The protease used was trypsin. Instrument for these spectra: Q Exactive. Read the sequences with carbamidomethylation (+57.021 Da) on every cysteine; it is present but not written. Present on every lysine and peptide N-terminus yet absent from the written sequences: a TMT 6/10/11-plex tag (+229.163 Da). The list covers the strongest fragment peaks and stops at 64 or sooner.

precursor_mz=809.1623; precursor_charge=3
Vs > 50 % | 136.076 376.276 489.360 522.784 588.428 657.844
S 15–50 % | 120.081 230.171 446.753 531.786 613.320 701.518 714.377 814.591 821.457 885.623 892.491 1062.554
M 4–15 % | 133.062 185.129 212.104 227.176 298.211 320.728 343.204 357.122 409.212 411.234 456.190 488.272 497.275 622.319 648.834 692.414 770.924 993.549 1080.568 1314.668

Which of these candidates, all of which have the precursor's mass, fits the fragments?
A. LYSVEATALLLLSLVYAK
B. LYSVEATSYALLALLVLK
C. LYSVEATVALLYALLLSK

B
The counts of b and y ions that match are 5 for A, 12 for B and 5 for C.

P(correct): 99%
Peak annotations: 136.076 Y immonium; 185.129 int(AL); 227.176 int(LL); 298.211 int(ALL); 376.276 y1; 489.360 y2; 588.428 y3; 692.414 b4; 701.518 y4; 814.591 y5; 821.457 b5; 885.623 y6; 892.491 b6; 993.549 b7; 1062.554 b8-H2O; 1080.568 b8; 1314.668 b10